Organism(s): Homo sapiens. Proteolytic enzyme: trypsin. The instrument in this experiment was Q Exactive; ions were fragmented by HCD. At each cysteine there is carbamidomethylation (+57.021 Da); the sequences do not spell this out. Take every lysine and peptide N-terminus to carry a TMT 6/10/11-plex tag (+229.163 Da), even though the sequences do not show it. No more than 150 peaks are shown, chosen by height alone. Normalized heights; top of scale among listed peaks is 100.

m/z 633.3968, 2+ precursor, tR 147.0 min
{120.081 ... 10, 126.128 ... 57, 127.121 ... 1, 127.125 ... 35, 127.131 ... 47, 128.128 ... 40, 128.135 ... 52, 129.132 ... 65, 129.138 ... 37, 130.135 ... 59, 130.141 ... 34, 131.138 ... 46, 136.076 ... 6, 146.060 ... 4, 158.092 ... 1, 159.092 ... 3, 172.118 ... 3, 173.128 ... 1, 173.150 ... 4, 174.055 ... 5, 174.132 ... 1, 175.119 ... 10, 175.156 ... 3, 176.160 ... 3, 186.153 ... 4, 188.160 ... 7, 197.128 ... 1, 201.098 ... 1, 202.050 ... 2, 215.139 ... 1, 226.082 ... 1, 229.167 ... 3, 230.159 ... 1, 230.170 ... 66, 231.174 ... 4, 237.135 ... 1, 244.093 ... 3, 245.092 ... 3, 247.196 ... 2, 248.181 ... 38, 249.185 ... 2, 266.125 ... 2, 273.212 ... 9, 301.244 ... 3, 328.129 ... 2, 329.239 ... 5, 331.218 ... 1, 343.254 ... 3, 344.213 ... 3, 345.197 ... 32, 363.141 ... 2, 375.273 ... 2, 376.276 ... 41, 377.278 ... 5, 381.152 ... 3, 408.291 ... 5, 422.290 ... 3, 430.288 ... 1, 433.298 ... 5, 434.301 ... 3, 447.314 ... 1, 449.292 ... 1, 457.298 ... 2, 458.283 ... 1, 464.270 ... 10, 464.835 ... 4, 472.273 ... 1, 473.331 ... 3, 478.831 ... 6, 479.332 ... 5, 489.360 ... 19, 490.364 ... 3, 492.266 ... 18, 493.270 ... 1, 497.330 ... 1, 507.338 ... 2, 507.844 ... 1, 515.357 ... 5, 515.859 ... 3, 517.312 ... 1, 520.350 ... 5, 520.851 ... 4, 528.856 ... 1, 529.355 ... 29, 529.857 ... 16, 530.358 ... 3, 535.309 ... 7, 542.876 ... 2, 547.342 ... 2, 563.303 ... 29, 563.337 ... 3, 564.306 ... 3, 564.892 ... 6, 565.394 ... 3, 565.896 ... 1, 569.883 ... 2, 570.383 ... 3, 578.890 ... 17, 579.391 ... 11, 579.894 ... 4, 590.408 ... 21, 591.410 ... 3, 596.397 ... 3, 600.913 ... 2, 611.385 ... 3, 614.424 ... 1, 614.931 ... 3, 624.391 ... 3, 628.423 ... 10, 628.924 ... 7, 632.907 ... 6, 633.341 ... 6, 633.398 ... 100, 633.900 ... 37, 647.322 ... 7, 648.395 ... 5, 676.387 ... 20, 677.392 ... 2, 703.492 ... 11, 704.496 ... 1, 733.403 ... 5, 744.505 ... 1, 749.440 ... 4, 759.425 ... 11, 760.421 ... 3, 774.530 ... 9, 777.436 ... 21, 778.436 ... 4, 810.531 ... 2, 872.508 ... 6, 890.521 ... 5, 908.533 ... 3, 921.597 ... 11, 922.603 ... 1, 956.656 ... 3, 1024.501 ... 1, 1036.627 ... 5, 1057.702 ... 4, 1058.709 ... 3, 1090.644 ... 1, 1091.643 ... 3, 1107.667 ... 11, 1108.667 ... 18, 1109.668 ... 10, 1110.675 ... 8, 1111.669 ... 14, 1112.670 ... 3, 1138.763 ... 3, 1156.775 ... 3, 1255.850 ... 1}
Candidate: DFALTIK
ID confidence: high, 99%
Other contenders: none
PTMs: only the fixed ones
Molecular formula: C54[13C]8H102N10[15N]2O15
Calculated monoisotopic mass: 1264.7797 Da
Explained intensity: 68%
Bonds covered: 6 of 6
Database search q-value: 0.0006
Measured neutral mass: 1264.779 Da
Assignments: 120.081 imm. F, 126.128 tag reporter, 127.121 tag reporter, 127.125 tag reporter, 127.131 tag reporter, 128.128 tag reporter, 128.135 tag reporter, 129.132 tag reporter, 129.138 tag reporter, 130.135 tag reporter, 130.141 tag reporter, 131.138 tag reporter, 230.170 whole tag, 231.174 whole tag iso1, 345.197 b1, 376.276 y1, 377.278 y1 iso1, 464.270 a2, 489.360 y2, 490.364 y2 iso1, 492.266 b2, 493.270 b2 iso1, 535.309 a3, 563.303 b3, 564.306 b3 iso1, 590.408 y3, 591.410 y3 iso1, 624.391 parent-H2O++, 633.398 parent++, 633.900 parent++ iso1, 648.395 a4, 676.387 b4, 677.392 b4 iso1, 703.492 y4, 704.496 y4 iso1, 749.440 a5, 759.425 b5-H2O, 774.530 y5, 777.436 b5, 778.436 b5 iso1, 872.508 b6-H2O, 890.521 b6, 921.597 y6, 922.603 y6 iso1